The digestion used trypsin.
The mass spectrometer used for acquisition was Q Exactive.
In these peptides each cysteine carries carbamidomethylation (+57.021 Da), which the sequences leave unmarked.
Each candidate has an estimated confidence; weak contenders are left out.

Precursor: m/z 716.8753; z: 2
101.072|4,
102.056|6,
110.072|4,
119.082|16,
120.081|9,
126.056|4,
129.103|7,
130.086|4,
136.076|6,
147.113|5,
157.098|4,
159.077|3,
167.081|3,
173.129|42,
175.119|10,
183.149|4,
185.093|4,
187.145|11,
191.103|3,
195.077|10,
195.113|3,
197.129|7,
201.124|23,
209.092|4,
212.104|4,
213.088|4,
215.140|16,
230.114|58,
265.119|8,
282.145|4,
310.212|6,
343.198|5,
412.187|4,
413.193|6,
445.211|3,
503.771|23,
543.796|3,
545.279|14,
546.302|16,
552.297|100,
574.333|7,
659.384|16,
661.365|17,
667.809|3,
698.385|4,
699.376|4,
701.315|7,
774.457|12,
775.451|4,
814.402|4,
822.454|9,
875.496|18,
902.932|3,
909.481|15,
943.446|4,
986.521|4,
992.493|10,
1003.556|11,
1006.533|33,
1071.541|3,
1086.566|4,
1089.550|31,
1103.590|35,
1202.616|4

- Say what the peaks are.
  y_1 (175.12) | y_5 (546.30) | y_6 (659.38) | y_7 (822.45) | y_8 (909.48) | y_9 (1006.53) | y_9++ (503.77) | y_10 (1103.59) | y_10++ (552.30) | b_2 (201.12) | y_10-NH3 (1086.57) | a_2 (173.13) | int(PS-CO) (157.10) | int(PS-H2O) (167.08) | int(PS) (185.09) | int(PP) (195.11) | int(PPS) (282.15) | int(PPSY) (445.21) | Imm-E (102.06) | Imm-Y (136.08)

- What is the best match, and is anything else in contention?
  - SLEPPSYLGSLNR (prob. 99%)
Probably mixed in: ITITQTISGTGALR/2 at m/z 716.41, with b_2 (215.14) | y_6 (574.33) | y_7 (661.37) | y_9 (875.50) | y_10 (1003.56)